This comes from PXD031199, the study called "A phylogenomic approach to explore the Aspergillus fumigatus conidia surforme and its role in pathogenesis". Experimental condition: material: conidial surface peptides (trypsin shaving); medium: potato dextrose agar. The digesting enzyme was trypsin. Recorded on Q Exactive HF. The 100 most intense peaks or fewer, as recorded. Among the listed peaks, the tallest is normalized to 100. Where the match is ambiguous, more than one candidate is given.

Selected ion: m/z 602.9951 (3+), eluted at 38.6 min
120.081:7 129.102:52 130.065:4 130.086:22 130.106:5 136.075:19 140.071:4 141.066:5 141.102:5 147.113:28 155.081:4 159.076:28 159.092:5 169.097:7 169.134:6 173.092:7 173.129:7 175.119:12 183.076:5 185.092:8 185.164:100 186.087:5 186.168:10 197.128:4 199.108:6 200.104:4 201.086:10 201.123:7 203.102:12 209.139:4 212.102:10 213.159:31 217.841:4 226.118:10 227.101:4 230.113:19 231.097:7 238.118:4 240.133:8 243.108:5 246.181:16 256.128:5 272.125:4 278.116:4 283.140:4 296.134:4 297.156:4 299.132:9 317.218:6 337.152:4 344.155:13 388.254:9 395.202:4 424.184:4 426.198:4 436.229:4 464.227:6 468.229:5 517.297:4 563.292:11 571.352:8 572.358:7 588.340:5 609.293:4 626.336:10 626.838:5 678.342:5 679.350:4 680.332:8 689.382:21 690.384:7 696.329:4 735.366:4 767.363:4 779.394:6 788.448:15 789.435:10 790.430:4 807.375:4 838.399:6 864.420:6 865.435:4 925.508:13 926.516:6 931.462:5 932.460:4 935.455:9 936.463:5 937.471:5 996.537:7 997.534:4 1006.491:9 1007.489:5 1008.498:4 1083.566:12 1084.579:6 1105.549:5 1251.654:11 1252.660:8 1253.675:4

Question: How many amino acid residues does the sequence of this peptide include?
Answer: 19 amino acid residues.

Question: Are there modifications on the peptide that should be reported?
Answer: The answer is no.

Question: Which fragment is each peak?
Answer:
147.113: y1 +K
246.181: y2 +V
317.218: y3 +A
388.254: y4 +A
517.297: y5 +E
689.382: y7 +TA
788.448: y8 +V
925.508: y9 +H
996.537: y10 +A
626.336: y13^2 +PAS
213.159: b2 +IV
129.102: y1-18
130.086: y1-17
865.435: b10-17
185.164: a2
212.102: internal TGA-18
230.113: internal TGA
238.118: internal PAS-18
243.108: internal GAN
256.128: internal PAS
272.125: internal AEA
283.140: internal ANP
296.134: internal SAH
344.155: internal TGAN
395.202: internal SAHV
464.227: internal PASAH
563.292: internal PASAHV
130.106: y1-18+i
186.168: a2+i
626.838: y13^2+i
690.384: y7+i
926.516: y9+i
997.534: y10+i

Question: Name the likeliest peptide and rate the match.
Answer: IVTGANPASAHVTAEAAVK (0.99)